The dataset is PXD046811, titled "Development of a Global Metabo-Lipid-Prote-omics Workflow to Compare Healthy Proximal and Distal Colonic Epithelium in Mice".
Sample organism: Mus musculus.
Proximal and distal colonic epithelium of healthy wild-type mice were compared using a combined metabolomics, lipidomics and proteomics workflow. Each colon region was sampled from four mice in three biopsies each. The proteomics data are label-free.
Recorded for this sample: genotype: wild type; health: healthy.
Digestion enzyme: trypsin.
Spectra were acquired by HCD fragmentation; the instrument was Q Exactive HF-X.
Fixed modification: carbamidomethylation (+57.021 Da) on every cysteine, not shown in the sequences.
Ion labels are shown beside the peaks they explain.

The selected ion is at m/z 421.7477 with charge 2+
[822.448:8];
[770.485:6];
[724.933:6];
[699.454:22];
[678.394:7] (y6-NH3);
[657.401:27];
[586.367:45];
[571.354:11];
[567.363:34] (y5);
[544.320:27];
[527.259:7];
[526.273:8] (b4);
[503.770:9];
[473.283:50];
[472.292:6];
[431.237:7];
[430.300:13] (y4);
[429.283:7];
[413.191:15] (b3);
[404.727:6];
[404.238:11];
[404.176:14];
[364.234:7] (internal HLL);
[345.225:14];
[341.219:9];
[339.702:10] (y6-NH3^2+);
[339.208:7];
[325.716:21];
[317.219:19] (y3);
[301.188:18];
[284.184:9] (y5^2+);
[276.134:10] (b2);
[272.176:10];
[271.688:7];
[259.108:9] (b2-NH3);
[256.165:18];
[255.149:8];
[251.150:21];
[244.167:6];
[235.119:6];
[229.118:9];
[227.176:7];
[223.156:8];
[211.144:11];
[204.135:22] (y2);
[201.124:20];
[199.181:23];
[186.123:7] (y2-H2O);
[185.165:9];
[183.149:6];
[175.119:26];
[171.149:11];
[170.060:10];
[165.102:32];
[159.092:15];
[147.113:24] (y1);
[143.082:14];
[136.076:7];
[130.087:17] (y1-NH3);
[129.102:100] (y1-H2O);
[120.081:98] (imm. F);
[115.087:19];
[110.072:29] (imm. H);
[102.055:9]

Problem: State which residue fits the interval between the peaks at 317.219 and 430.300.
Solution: The separation is 113.081, consistent with leucine or isoleucine (L/I) at residue mass 113.084.

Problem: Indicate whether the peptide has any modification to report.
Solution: No modification to report.

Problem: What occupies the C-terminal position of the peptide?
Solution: It is lysine (K).

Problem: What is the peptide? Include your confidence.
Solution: FQHLLGK
Certainty: 0.98